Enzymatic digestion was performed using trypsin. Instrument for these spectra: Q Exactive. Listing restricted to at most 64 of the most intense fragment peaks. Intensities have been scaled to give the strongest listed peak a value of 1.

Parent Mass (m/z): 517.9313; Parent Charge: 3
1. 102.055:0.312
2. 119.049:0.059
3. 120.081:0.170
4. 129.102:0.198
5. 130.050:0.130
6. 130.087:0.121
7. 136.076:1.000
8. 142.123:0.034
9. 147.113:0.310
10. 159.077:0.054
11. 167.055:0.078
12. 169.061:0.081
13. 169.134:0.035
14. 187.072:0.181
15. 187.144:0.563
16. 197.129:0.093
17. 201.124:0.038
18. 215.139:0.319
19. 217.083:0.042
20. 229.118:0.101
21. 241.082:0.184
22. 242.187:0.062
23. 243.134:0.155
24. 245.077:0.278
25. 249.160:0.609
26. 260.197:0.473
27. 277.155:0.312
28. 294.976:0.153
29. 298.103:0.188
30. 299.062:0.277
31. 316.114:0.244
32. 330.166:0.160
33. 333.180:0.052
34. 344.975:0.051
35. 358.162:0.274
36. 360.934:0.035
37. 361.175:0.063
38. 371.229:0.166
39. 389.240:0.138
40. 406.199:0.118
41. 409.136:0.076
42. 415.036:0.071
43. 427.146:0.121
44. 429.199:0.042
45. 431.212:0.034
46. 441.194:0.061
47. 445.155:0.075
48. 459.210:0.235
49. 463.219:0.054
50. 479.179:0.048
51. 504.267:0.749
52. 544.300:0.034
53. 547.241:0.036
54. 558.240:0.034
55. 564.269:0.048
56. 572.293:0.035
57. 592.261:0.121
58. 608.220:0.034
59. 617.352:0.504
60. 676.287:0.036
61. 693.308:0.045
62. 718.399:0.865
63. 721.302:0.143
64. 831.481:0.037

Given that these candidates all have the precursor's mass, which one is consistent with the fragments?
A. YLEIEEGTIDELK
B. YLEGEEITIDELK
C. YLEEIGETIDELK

B
Matched b and y ions by option: 8 for A, 12 for B and 8 for C.

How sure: confident, 99%
Ion assignments: 102.055 is immonium E, 129.102 is y(1)-H2O+, 130.087 is y(1)-NH3+, 136.076 is immonium Y, 147.113 is y(1)+, 159.077 is int. EG-CO, 169.061 is int. EG-H2O, 187.072 is int. EG, 187.144 is int. IT-CO, 197.129 is int. IT-H2O, 201.124 is int. ID-CO, 215.139 is int. IT, 217.083 is int. DE-CO, 229.118 is int. ID, 242.187 is y(2)-H2O+, 243.134 is int. LE, 245.077 is int. DE, 249.160 is a(2)+, 260.197 is y(2)+, 277.155 is b(2)+, 298.103 is int. EGE-H2O, 316.114 is int. EGE, 330.166 is int. TID, 358.162 is int. IDE, 371.229 is y(3)-H2O+, 389.240 is y(3)+, 406.199 is b(3)+, 429.199 is int. LEGE, 445.155 is int. EGEE, 459.210 is int. TIDE, 463.219 is b(4)+, 504.267 is y(4)+, 564.269 is a(5)+, 592.261 is b(5)+, 617.352 is y(5)+, 693.308 is a(6)+, 718.399 is y(6)+, 721.302 is b(6)+, 831.481 is y(7)+